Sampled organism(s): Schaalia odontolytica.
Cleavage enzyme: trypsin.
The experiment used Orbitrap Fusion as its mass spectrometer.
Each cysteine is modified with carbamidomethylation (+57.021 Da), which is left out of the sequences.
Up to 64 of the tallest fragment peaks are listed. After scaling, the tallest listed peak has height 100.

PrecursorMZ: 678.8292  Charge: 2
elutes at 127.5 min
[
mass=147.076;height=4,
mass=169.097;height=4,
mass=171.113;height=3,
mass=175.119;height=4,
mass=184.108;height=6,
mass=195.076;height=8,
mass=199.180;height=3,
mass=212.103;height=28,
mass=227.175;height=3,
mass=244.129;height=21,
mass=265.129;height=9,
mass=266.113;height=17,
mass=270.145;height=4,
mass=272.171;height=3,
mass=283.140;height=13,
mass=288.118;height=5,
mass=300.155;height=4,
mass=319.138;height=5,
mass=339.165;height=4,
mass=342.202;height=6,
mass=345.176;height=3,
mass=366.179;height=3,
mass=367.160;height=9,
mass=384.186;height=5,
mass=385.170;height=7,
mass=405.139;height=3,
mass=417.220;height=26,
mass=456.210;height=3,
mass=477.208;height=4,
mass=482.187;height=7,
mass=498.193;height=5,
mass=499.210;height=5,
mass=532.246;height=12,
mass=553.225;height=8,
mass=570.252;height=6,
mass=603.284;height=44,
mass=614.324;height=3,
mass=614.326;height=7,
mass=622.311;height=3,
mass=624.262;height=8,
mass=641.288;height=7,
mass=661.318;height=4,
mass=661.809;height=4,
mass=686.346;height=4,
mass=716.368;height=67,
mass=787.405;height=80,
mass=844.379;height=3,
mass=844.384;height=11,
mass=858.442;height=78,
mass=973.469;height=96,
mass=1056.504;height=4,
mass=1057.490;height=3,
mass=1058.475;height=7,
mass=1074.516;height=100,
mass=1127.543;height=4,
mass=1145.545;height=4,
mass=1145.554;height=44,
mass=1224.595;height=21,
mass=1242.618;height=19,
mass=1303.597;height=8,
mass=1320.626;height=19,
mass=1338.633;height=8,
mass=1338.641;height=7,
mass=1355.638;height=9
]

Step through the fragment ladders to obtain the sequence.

For precursor m/z 678.8292 and charge 2+: neutral mass 1355.644 Da.

The y-ion series, read from the C-terminus, with a start of 19.018 (water plus a proton):
y1 175.119: +156.101 = R
y3 417.220: +242.101 = a gap that could be N + Q
y4 532.246: +115.026 = D
y5 603.284: +71.038 = A
y6 716.368: +113.084 = L/I
y7 787.405: +71.037 = A
y8 858.442: +71.037 = A
y9 973.469: +115.027 = D
y10 1074.516: +101.047 = T
y11 1145.554: +71.038 = A
MH+ minus the last y ion: 211.10 = a gap that could be N + P

Here is the b series, read from the N-terminus and starting from a proton (1.007):
b2 212.103: +211.096 = a gap that could be N + P
b3 283.140: +71.037 = A
b4 384.186: +101.046 = T
b5 499.210: +115.024 = D
b6 570.252: +71.042 = A
b7 641.288: +71.036 = A

The steps fix [gap 211.096]ATDAALAD[gap 242.101]R, where a mass stands for residues that they leave open. Read L as L or I.

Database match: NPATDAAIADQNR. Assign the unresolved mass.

211.096: NP, 211.096 by calculation
242.101: QN, 242.102 by calculation
The peptide's calculated mass is 1355.643 Da.

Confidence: 99%
Fragment annotation: 169.097 = PA internal | 175.119 = y1 | 184.108 = a2 | 195.076 = b2-NH3 | 212.103 = b2 | 265.129 = b3-H2O | 266.113 = b3-NH3 | 270.145 = PAT internal | 283.140 = b3 | 288.118 = ATD internal | 300.155 = IAD internal | 366.179 = b4-H2O | 367.160 = b4-NH3 | 384.186 = b4 | 385.170 = PATD internal | 417.220 = y3 | 456.210 = PATDA internal | 482.187 = b5-NH3 | 499.210 = b5 | 532.246 = y4 | 553.225 = b6-NH3 | 570.252 = b6 | 603.284 = y5 | 624.262 = b7-NH3 | 641.288 = b7 | 716.368 = y6 | 787.405 = y7 | 858.442 = y8 | 973.469 = y9 | 1056.504 = y10-H2O | 1057.490 = y10-NH3 | 1074.516 = y10 | 1127.543 = y11-H2O | 1145.554 = y11 | 1224.595 = y12-H2O